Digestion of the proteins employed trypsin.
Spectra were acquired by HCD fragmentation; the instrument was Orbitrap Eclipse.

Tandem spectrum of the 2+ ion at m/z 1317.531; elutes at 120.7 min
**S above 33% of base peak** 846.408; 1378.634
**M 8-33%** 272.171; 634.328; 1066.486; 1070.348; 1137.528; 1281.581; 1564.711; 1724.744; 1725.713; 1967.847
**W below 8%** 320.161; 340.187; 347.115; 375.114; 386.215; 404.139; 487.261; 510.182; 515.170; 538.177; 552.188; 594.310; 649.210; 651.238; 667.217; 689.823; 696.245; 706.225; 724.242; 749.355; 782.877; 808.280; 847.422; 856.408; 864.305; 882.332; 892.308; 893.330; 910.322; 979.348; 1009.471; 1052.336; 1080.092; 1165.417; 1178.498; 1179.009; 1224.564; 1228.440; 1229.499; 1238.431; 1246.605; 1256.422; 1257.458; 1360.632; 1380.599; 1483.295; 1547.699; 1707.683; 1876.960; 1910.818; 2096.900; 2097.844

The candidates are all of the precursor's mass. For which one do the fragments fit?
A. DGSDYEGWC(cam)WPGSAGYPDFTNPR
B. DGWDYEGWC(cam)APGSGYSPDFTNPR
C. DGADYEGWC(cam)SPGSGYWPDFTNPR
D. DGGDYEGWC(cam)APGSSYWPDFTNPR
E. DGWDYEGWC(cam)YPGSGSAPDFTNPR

A, i.e. DGSDYEGWC(cam)WPGSAGYPDFTNPR. b and y ions matched to peaks: 25 for A, 6 for B, 8 for C, 6 for D and 6 for E.

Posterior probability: 99%
Peak identities:
mz,ion
272.171,y2
347.115,int. WC(cam)
375.114,b4
386.215,y3
404.139,int. GWC(cam)
487.261,y4
510.182,a5
538.177,b5
634.328,y5
649.210,b6-H2O
667.217,b6
689.823,y13++
696.245,a7
706.225,b7-H2O
724.242,b7
749.355,y6
846.408,y7
892.308,b8-H2O
910.322,b8
1009.471,y8
1052.336,b9-H2O
1066.486,y9
1070.348,b9
1137.528,y10
1224.564,y11
1228.440,a10
1256.422,b10
1281.581,y12
1360.632,y13-H2O
1378.634,y13
1547.699,y14-NH3
1564.711,y14
1724.744,y15
1910.818,y16
1967.847,y17
2096.900,y18